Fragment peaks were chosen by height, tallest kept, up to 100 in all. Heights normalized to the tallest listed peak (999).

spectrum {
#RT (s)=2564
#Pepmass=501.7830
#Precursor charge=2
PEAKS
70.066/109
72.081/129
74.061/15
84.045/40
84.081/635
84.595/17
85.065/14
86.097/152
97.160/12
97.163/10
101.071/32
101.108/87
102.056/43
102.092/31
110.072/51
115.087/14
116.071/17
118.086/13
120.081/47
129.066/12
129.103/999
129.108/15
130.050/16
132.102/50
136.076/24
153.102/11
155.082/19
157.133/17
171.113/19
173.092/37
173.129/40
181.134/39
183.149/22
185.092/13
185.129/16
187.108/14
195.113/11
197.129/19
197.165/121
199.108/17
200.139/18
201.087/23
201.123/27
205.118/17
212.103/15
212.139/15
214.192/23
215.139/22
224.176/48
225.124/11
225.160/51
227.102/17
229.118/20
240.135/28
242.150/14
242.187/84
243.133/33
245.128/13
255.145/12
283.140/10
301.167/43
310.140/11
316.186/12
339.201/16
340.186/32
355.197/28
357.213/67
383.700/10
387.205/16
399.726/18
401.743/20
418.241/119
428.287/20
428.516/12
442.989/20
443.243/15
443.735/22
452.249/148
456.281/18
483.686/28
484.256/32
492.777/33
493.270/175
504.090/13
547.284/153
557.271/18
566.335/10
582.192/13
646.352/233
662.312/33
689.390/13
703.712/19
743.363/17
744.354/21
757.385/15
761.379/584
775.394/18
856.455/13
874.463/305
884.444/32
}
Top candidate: KLDVEGRSV
Estimated confidence: near certain, 99%
Chemical formula: C42H75N13O15 | Monoisotopic mass: 1001.5506 Da | Precursor mass error: +0.9 ppm | Share of listed intensity explained: 54% | Bonds covered: 7 of 8 | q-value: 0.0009 | Protein match: Uveal autoantigen with coiled-coil domains and ankyrin repeats (UACA, Q9BZF9) | Protein positions: 63-71 | Organism: Homo sapiens
Matched peaks: 118.086 -> y1+, 205.118 -> y2+, 418.241 -> y4+, 547.284 -> y5+, 646.352 -> y6+, 761.379 -> y7+, 874.463 -> y8+, 242.187 -> b2+, 357.213 -> b3+, 456.281 -> b4+, 399.726 -> b7++, 443.243 -> b8++, 187.108 -> y2-H2O+, 743.363 -> y7-H2O+, 744.354 -> y7-NH3+, 856.455 -> y8-H2O+, 224.176 -> b2-H2O+, 225.160 -> b2-NH3+, 339.201 -> b3-H2O+, 340.186 -> b3-NH3+, 101.108 -> a1+, 214.192 -> a2+, 428.287 -> a4+, 492.777 -> p-H2O++, 493.270 -> p-NH3++, 201.123 -> int(LD-CO), 229.118 -> int(LD), 72.081 -> immonium V, 84.045 -> immonium E-H2O, 84.081 -> immonium K-NH3, 86.097 -> immonium L/I, 102.056 -> immonium E

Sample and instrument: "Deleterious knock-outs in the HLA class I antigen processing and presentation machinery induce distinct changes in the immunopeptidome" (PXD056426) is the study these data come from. Organism of origin: Homo sapiens. The sample: strain: HAP1; material: cultured cells; extract: HLA class I immunopeptides (W6/32 immunoprecipitation). Undigested sample; no protease applied. Spectra were recorded on Q Exactive HF using HCD fragmentation.